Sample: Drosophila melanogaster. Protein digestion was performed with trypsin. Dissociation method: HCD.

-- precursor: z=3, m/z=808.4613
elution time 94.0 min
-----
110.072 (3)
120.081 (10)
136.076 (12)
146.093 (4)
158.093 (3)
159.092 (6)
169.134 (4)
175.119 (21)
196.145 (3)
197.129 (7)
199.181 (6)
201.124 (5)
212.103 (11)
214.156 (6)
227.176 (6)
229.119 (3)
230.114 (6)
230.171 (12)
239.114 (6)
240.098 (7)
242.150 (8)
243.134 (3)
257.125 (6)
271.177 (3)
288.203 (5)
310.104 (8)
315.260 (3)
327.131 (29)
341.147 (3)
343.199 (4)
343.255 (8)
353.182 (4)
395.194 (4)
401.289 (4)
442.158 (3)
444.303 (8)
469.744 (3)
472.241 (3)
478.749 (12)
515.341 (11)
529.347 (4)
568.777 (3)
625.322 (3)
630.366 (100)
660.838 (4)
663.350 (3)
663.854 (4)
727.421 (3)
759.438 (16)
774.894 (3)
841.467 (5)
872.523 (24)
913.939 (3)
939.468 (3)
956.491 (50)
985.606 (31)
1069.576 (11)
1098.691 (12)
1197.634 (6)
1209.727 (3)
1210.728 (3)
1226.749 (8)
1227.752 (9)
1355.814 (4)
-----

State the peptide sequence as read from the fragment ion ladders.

The neutral mass is 2422.362 Da for the 3+ precursor at m/z 808.4613.

y series, C-terminal residue first, counted from water plus a proton (19.018):
y1 175.119: +156.101 = R
y2 288.203: +113.084 = L/I
y3 401.289: +113.086 = L/I
y4 529.347: +128.058 = Q
y6 759.438: +230.091 = possibly E + T, or M + V
y7 872.523: +113.085 = L/I
y8 985.606: +113.083 = L/I
y9 1098.691: +113.085 = L/I
y10 1226.749: +128.058 = Q
Mass difference, last y ion to MH+: 1196.62 = an unresolved gap

Reading the b ions from the N-terminus, with a proton (1.007) as the start:
b1 343.255: +342.248 = L/I with the terminal +229.16
b2 444.303: +101.048 = T
b3 515.341: +71.038 = A
b4 630.366: +115.025 = D
b5 727.421: +97.055 = P
b6 841.467: +114.046 = N
b7 956.491: +115.024 = D
b8 1069.576: +113.085 = L/I
b9 1197.634: +128.058 = Q

That gives [+229.1629]-LTADPNDLQQLLL[230.091 Da]QLLR; these steps do not settle the rest. L is written for L/I.

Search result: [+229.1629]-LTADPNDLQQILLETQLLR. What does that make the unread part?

ET accounts for the 230.091 gap (calc. 230.090).
Whole peptide: calculated 2422.363 Da, measured 2422.362.

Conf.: very high, 99%
Labelled peaks: 158.093 (y1-NH3+); 175.119 (y1+); 199.181 (int IL-CO); 201.124 (int DL-CO); 212.103 (int PN); 214.156 (int LQ-CO); 227.176 (int IL); 229.119 (int DL); 230.114 (int TQ); 230.171 (tag ion); 242.150 (int LQ); 243.134 (int LE); 257.125 (int QQ); 271.177 (y2-NH3+); 288.203 (y2+); 315.260 (a1+); 327.131 (int DPN); 343.199 (int TQL); 343.255 (b1+); 401.289 (y3+); 442.158 (int DPND); 444.303 (b2+); 472.241 (int LETQ); 515.341 (b3+); 529.347 (y4+); 630.366 (b4+); 727.421 (b5+); 759.438 (y6+); 841.467 (b6+); 872.523 (y7+); 939.468 (b7-NH3+); 956.491 (b7+); 985.606 (y8+); 1069.576 (b8+); 1098.691 (y9+); 1197.634 (b9+); 1209.727 (y10-NH3+); 1210.728 (y10-NH3+ iso1); 1226.749 (y10+); 1227.752 (y10+ iso1)